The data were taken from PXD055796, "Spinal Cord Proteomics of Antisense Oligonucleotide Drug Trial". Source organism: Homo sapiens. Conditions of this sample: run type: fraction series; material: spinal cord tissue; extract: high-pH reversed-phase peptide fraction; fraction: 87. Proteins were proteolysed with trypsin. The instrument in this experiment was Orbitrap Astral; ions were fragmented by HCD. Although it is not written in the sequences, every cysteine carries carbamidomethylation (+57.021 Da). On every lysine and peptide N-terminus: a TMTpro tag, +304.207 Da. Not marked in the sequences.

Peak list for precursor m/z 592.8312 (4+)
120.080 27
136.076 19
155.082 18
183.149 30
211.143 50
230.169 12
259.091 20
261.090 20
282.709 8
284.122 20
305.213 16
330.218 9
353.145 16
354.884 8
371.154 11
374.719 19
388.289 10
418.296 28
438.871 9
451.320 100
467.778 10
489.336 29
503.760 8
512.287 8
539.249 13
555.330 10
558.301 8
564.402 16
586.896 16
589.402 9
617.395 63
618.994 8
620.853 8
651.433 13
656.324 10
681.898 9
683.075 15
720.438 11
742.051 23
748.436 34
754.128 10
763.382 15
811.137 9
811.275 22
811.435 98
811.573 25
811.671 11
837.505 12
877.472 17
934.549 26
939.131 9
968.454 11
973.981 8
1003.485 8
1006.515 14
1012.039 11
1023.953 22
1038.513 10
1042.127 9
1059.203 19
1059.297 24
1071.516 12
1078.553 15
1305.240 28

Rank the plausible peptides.
LAQMEEAPLFPGESIK
How sure: near certain

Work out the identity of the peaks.
120.080,F immonium
282.709,y2++
284.122,internal PGE
305.213,intact tag
371.154,internal PGES
418.296,b1
451.320,y1
467.778,y6++
489.336,b2
512.287,internal PLFPG
564.402,y2
589.402,a3
617.395,b3
651.433,y3
681.898,y10++
720.438,a4
748.436,b4
837.505,y5
877.472,b5
934.549,y6
1006.515,b6